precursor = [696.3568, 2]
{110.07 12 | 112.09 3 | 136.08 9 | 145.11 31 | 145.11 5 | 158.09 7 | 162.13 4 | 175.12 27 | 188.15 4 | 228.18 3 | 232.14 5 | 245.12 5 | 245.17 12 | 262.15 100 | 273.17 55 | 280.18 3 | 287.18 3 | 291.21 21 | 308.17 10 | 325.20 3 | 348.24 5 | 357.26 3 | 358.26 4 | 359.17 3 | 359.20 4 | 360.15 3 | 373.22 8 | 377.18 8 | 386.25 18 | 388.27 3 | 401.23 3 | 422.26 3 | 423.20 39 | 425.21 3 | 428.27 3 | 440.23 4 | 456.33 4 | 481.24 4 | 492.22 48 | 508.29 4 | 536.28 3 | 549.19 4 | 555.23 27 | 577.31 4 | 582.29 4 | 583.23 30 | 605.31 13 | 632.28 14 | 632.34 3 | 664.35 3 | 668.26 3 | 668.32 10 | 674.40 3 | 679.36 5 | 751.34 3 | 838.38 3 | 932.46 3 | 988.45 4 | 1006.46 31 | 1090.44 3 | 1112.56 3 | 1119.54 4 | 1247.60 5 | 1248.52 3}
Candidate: [iTRAQ4plex]-QIPASAATMN[Deamidated]SR
How sure: 0.99
PTMs: an iTRAQ 4-plex tag on the N-terminus and deamidation on N10; Chemical formula: C54[13C]3H98N17[15N]O20S; Precursor error: -0.4 ppm; Intensity explained: 48%; Cleavages seen: 7 of 11; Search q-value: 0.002; Protein match: Spermatogenesis-associated protein 20 (Spata20, Q80YT5); Protein's organism: Mus musculus; Residues the ladder does not order: P3-A4, A6-M9
Assigned peaks:
{110.07 12 <unassigned> | 112.09 3 <immonium R-NH3> | 136.08 9 <unassigned> | 145.11 31 <tag ion> | 145.11 5 <unassigned> | 158.09 7 <y1-NH3+> | 162.13 4 <unassigned> | 175.12 27 <y1+> | 188.15 4 <unassigned> | 228.18 3 <unassigned> | 232.14 5 <unassigned> | 245.12 5 <y2-NH3+> | 245.17 12 <a1+> | 262.15 100 <y2+> | 273.17 55 <b1+> | 280.18 3 <unassigned> | 287.18 3 <unassigned> | 291.21 21 <unassigned> | 308.17 10 <unassigned> | 325.20 3 <unassigned> | 348.24 5 <unassigned> | 357.26 3 <unassigned> | 358.26 4 <a2+> | 359.17 3 <y3-H2O+> | 359.20 4 <unassigned> | 360.15 3 <y3-NH3+> | 373.22 8 <unassigned> | 377.18 8 <y3+> | 386.25 18 <b2+> | 388.27 3 <unassigned> | 401.23 3 <unassigned> | 422.26 3 <unassigned> | 423.20 39 <unassigned> | 425.21 3 <unassigned> | 428.27 3 <unassigned> | 440.23 4 <unassigned> | 456.33 4 <unassigned> | 481.24 4 <unassigned> | 492.22 48 <unassigned> | 508.29 4 <unassigned> | 536.28 3 <unassigned> | 549.19 4 <unassigned> | 555.23 27 <unassigned> | 577.31 4 <unassigned> | 582.29 4 <unassigned> | 583.23 30 <unassigned> | 605.31 13 <unassigned> | 632.28 14 <unassigned> | 632.34 3 <unassigned> | 664.35 3 <unassigned> | 668.26 3 <unassigned> | 668.32 10 <unassigned> | 674.40 3 <unassigned> | 679.36 5 <unassigned> | 751.34 3 <y7+> | 838.38 3 <y8+> | 932.46 3 <unassigned> | 988.45 4 <y10-H2O+> | 1006.46 31 <y10+> | 1090.44 3 <unassigned> | 1112.56 3 <b10-H2O+> | 1119.54 4 <y11+> | 1247.60 5 <unassigned> | 1248.52 3 <unassigned>}

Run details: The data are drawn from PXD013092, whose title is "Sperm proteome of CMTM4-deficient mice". The origin of the sample is Mus musculus. The sample: material: sperm; itraq mix: Cmtm4 knockout and wild type. Peptides were generated by digestion with trypsin. MS/MS acquired on Q Exactive.